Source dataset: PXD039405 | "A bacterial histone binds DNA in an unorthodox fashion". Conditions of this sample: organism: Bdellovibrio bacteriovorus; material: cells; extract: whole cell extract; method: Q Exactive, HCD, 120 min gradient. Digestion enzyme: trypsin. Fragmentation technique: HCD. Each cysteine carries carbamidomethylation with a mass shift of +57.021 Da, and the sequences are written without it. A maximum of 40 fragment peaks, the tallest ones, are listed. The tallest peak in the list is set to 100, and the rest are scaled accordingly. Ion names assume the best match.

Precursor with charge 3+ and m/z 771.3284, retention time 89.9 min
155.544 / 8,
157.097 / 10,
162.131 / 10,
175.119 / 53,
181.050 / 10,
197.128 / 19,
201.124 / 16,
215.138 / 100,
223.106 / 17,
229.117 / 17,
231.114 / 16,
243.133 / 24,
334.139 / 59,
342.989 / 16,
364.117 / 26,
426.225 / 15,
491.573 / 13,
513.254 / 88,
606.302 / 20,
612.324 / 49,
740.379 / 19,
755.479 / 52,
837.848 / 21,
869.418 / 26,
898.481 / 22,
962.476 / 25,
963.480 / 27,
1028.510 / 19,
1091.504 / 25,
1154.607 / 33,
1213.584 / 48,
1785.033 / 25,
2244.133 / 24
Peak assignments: y1 +R (175.119); y3 +NH (426.225); y4 +S (513.254); y5 +V (612.324); y6 +Q (740.379); y7 +E (869.418); y14^2+ (837.848); b2 +EI (243.133); a2 (215.138); internal-TM[+15.9949]D (364.117)
Likeliest peptide: EIFTM[+15.9949]DWDGANM[+15.9949]EQVSNHR (90%)
PTMs: oxidation on M5 and oxidation on M12; Elemental formula: C96H142N28O35S2; Mass error: -0.0 ppm; Bond coverage: 8 of 18; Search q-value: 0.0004; Protein match: Tol-Pal system protein TolB (tolB, Q6MRB2); Position in protein: 197-215; Organism: Bdellovibrio bacteriovorus; Residues whose order the peaks leave open: E1-I2, F3-M5, D6-M12, N17-H18